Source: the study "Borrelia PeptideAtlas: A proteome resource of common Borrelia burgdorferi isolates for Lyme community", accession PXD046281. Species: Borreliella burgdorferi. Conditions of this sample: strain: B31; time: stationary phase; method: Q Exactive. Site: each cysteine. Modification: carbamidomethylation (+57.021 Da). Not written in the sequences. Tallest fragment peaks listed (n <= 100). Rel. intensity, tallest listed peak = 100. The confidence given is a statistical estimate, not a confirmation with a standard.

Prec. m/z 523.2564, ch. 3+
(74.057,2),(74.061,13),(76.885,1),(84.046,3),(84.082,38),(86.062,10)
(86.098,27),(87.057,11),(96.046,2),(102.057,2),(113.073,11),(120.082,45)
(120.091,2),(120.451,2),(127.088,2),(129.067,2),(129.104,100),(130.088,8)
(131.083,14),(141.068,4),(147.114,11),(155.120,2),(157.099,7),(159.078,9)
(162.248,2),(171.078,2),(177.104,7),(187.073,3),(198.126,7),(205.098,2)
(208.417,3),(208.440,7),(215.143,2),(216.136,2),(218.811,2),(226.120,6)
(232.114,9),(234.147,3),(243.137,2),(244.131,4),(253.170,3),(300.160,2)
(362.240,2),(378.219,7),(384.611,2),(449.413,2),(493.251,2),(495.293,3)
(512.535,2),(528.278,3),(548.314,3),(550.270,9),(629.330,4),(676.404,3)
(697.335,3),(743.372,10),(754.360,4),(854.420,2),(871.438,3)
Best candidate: not identified
Neutral mass: 1566.747 Da